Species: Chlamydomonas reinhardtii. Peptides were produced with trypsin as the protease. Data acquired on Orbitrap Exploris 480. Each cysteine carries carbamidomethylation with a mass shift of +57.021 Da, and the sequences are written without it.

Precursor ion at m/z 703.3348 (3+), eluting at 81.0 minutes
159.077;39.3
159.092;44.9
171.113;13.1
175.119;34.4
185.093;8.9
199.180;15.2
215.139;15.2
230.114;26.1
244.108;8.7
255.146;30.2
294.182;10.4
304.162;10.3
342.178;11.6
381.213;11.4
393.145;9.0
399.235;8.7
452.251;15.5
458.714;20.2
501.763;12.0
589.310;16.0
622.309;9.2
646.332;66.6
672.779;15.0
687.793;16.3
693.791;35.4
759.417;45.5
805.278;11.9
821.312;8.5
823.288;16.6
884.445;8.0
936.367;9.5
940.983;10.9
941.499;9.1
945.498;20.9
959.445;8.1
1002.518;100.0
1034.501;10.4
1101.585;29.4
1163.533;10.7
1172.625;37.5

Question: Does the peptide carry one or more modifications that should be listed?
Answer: Reportable modification: yes; dioxidation on M4.

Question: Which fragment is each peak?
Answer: y2 (294.18), y3 (381.21), y4 (452.25), y5 (589.31), y6 (646.33), y7 (759.42), y8 (945.50), y9 (1002.52), y9++ (501.76), y10 (1101.59), y11 (1172.63), b2 (159.08), b3 (230.11), b4 (393.15), b9 (823.29), b10 (936.37), b9-H2O (805.28), int. GI (171.11), int. GW (244.11), imm(W) (159.09)

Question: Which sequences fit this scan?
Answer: TGAM(+31.99)NSGDGIAVGWLGHASFK
Confidence: highly likely, 90%
Lower-ranked matches: -